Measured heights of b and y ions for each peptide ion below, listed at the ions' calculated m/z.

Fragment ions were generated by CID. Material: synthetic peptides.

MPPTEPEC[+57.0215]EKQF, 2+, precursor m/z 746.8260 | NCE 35
229.1005[20] [b2]
294.1448[50] [y2]
326.1533[50] [b3]
422.2398[50] [y3]
427.2010[90] [b4]
469.2078[10] [y7^2+]
551.2824[30] [y4]
556.2435[380] [b5]
600.2572[50] [b10^2+]
632.7794[559] [y10^2+]
653.2963[20] [b6]
664.2865[170] [b11^2+]
681.3057[999] [y11^2+]
711.3130[130] [y5]
782.3389[30] [b7]
840.3557[50] [y6]
937.4084[509] [y7]
1066.4509[70] [y8]
1071.4121[90] [b9]
1167.4987[50] [y9]
1199.5071[210] [b10]
1264.5514[430] [y10]
1361.6042[40] [y11]

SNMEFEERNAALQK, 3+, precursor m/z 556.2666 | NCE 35
202.0822[100] [b2]
333.1227[30] [b3]
388.2554[10] [y3]
400.7405[30] [y7^2+]
459.2926[40] [y4]
462.1653[20] [b4]
465.2618[60] [y8^2+]
512.2136[20] [b8^2+]
530.3297[170] [y5]
603.3173[350] [y10^2+]
644.3726[30] [y6]
667.8386[509] [y11^2+]
733.3588[999] [y12^2+]
790.3803[20] [y13^2+]

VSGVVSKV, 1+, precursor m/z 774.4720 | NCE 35
244.1292[240] [b3]
246.1812[120] [y2]
333.2133[569] [y3]
343.1976[999] [b4]
432.2816[460] [y4]
442.2660[869] [b5]
529.2980[290] [b6]
531.3501[60] [y5]
588.3715[320] [y6]
657.3930[939] [b7]
675.4036[440] [y7]

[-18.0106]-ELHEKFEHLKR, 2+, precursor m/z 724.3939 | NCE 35
303.2139[90] [y2]
362.1823[509] [b3]
416.2980[120] [y3]
448.2191[20] [b7^2+]
479.2851[60] [y7^2+]
491.2249[629] [b4]
516.7485[20] [b8^2+]
543.8063[40] [y8^2+]
553.3569[569] [y4]
573.2905[60] [b9^2+]
612.3358[539] [y9^2+]
619.3198[280] [b5]
637.3380[70] [b10^2+]
668.8779[20] [y10^2+]
682.3995[549] [y5]
766.3882[120] [b6]
829.4679[999] [y6]
895.4308[320] [b7]
957.5629[869] [y7]
1032.4897[150] [b8]
1086.6055[300] [y8]
1145.5739[290] [b9]
1273.6688[370] [b10]

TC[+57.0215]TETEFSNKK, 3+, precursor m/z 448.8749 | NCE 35
262.0856[90] [b2]
312.1792[90] [y5^2+]
389.2507[10] [y3]
427.2243[90] [y7^2+]
476.2827[50] [y4]
492.1759[60] [b4]
542.2695[999] [y9^2+]
593.2236[10] [b5]
599.7559[10] [b10^2+]
622.2848[210] [y10^2+]
623.3511[90] [y5]
722.2662[20] [b6]
853.4414[20] [y7]

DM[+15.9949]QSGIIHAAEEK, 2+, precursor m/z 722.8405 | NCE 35
263.0696[100] [b2]
276.1554[210] [y2]
391.1282[70] [b3]
399.2112[20] [y7^2+]
405.1980[80] [y3]
455.7533[10] [y8^2+]
476.2351[240] [y4]
478.1602[90] [b4]
484.2640[30] [y9^2+]
485.2266[20] [b9^2+]
520.7451[20] [b10^2+]
527.7800[40] [y10^2+]
535.1817[70] [b5]
547.2722[500] [y5]
585.2664[50] [b11^2+]
591.8093[230] [y11^2+]
648.2657[250] [b6]
649.7877[80] [b12^2+]
665.3270[809] [y12^2+]
684.3311[999] [y6]
761.3498[140] [b7]
797.4152[869] [y7]
898.4088[270] [b8]
910.4993[170] [y8]
967.5208[609] [y9]
969.4459[270] [b9]
1040.4829[210] [b10]
1054.5527[649] [y10]
1169.5255[450] [b11]
1182.6113[180] [y11]
1298.5681[180] [b12]

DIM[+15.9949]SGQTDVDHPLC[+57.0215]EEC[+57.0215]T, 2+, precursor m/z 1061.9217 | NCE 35
376.1537[120] [b3]
409.1388[50] [y3]
463.1857[60] [b4]
520.2072[70] [b5]
538.1813[50] [y4]
630.2552[80] [y10^2+]
648.2657[160] [b6]
698.2120[310] [y5]
713.3194[30] [b13^2+]
749.3134[230] [b7]
793.3347[30] [b14^2+]
802.3218[10] [y13^2+]
811.2961[30] [y6]
830.8325[20] [y14^2+]
857.8560[40] [b15^2+]
864.3404[150] [b8]
874.3485[90] [y15^2+]
908.3488[460] [y7]
922.3773[460] [b16^2+]
947.8662[869] [y16^2+]
963.4088[260] [b9]
1002.3926[999] [b17^2+]
1004.4083[150] [y17^2+]
1045.4077[350] [y8]
1078.4358[60] [b10]
1160.4347[549] [y9]
1215.4946[290] [b11]
1259.5031[370] [y10]
1312.5474[20] [b12]
1374.5300[500] [y11]
1425.6315[579] [b13]
1475.5778[579] [y12]
1585.6621[260] [b14]
1603.6364[60] [y13]
1660.6577[160] [y14]
1714.7047[220] [b15]
1747.6898[270] [y15]
1843.7473[270] [b16]

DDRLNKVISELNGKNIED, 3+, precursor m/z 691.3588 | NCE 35
231.0612[79] [b2]
263.0874[53] [y2]
371.6957[79] [b6^2+]
387.1623[53] [b3]
421.2299[184] [b7^2+]
451.7325[53] [y8^2+]
477.7720[394] [b8^2+]
490.2144[53] [y4]
500.2463[53] [b4]
516.2538[53] [y9^2+]
521.2880[105] [b9^2+]
559.7698[184] [y10^2+]
585.8093[210] [b10^2+]
614.2892[552] [b5]
616.3119[315] [y11^2+]
618.3093[105] [y5]
642.3513[736] [b11^2+]
665.8461[237] [y12^2+]
675.3308[605] [y6]
699.3728[158] [b12^2+]
727.8835[184] [b13^2+]
729.8936[53] [y13^2+]
742.3842[289] [b6]
789.3737[657] [y7]
791.9310[631] [b14^2+]
841.4526[342] [b7]
843.4570[158] [y15^2+]
848.9525[394] [b15^2+]
902.4578[315] [y8]
905.4945[999] [b16^2+]
921.5076[263] [y16^2+]
954.5367[184] [b8]
970.0158[315] [b17^2+]
979.0211[26] [y17^2+]
1031.5004[105] [y9]
1041.5687[26] [b9]
1118.5323[263] [y10]
1170.6113[26] [b10]
1231.6165[131] [y11]

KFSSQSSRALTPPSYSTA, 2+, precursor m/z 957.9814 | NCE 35
528.2300[30] [y5]
597.3173[30] [b11^2+]
625.2828[30] [y6]
669.3384[20] [y13^2+]
694.3701[20] [b13^2+]
722.3356[999] [y7]
737.8860[30] [b14^2+]
752.3574[40] [b7]
819.4177[80] [b15^2+]
820.3997[10] [y16^2+]
823.3832[100] [y8]
862.9338[90] [b16^2+]
893.9340[40] [y17^2+]
908.4584[30] [b8]
913.4576[110] [b17^2+]
936.4673[70] [y9]
1092.5796[130] [b10]
1193.6273[589] [b11]
1250.6376[10] [y12]
1337.6696[20] [y13]
1639.7922[20] [y16]

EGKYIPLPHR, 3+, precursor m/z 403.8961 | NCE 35
175.1190[61] [y1]
205.1190[285] [y3^2+]
310.1874[163] [y5^2+]
312.1779[41] [y2]
344.6869[184] [b6^2+]
409.2306[999] [y3]
522.3147[41] [y4]
591.3137[61] [b5]
619.3674[61] [y5]
801.4505[41] [b7]

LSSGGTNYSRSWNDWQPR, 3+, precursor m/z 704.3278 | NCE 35
201.1234[10] [b2]
272.1717[40] [y2]
400.2303[20] [y3]
501.2330[10] [y7^2+]
544.7490[10] [y8^2+]
586.3096[150] [y4]
617.2889[30] [b7]
622.7996[30] [y9^2+]
648.8020[40] [b12^2+]
666.3156[180] [y10^2+]
747.8473[140] [y11^2+]
763.3369[80] [b14^2+]
780.3522[10] [b8]
804.8688[140] [y12^2+]
815.3795[110] [y6]
855.3926[140] [y13^2+]
856.3766[40] [b15^2+]
883.9033[160] [y14^2+]
912.4141[240] [y15^2+]
920.4059[70] [b16^2+]
955.9301[999] [y16^2+]
968.9323[10] [b17^2+]
999.4461[260] [y17^2+]
1001.4588[10] [y7]
1088.4908[10] [y8]

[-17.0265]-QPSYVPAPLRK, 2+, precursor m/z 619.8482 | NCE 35
296.1241[30] [b3]
341.2239[10] [y6^2+]
390.7581[10] [y7^2+]
459.1874[290] [b4]
513.3508[100] [y4]
515.8058[20] [y9^2+]
558.2559[100] [b5]
584.3879[30] [y5]
681.4406[999] [y6]
780.5090[70] [y7]
1092.5836[10] [b10]